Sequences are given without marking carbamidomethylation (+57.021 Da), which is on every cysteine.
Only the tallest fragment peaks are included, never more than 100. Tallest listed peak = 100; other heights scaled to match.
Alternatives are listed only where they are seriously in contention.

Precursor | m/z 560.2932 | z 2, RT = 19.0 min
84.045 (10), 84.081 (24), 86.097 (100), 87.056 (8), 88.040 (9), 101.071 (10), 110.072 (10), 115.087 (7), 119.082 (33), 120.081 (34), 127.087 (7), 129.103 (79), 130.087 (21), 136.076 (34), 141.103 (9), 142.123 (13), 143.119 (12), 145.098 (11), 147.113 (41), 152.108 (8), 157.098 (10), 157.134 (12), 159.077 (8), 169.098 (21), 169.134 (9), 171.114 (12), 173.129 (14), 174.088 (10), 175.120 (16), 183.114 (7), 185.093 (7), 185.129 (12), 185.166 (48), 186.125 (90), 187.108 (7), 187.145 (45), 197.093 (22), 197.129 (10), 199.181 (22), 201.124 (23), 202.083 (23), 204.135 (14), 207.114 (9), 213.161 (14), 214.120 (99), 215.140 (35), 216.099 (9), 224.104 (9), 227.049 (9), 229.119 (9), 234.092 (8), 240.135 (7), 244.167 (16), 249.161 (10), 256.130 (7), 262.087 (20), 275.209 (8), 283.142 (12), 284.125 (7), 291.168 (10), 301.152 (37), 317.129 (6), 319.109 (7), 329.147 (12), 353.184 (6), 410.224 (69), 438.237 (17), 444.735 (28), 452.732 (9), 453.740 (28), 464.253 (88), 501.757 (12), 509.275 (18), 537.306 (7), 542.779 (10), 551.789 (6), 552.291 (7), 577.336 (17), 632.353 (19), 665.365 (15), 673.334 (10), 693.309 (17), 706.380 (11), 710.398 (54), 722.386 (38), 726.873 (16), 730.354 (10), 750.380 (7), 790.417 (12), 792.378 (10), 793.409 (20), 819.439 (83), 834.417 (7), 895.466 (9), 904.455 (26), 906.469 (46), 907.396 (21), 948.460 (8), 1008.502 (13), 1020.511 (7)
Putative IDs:
1) VNSPGGAVFGSK, probability 98%
Modifications: none
Molecular formula: C49H78N14O16
Monoisotopic mass: 1118.5720 Da
Error: -0.2 ppm
Intensity explained: 41%
Bond coverage: 9 of 11
Precursor neutral mass: 1118.572 Da
Residues whose order the peaks leave open: G6-A7, G10-S11
Fragment ions: y1+ 147.113; y3+ 291.168; y4+ 438.237; y5+ 537.306; y7+ 665.365; y8+ 722.386; y9+ 819.439; y9++ 410.224; y10+ 906.469; y10++ 453.740; y11+ 1020.511; b2+ 214.120; b3+ 301.152; y1-H2O+ 129.103; y1-NH3+ 130.087; y8-NH3++ 353.184; y10-H2O++ 444.735; y11-H2O++ 501.757; b2-NH3+ 197.093; b3-H2O+ 283.142; b3-NH3+ 284.125; a2+ 186.125; imm. K-NH3 84.081; imm. N 87.056; imm. F 120.081

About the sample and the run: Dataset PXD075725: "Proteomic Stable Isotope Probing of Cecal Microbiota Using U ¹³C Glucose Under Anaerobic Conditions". Sample conditions: organism: mouse cecal microbiota; treatment: 100% U-13C glucose labelling; medium: deoxygenated M9 medium with 0.3 g/L sodium thioglycolate; setting: anaerobic incubation. The digest was prepared with trypsin. Mass spectrometer: Orbitrap Fusion Lumos. Fragmentation method: HCD.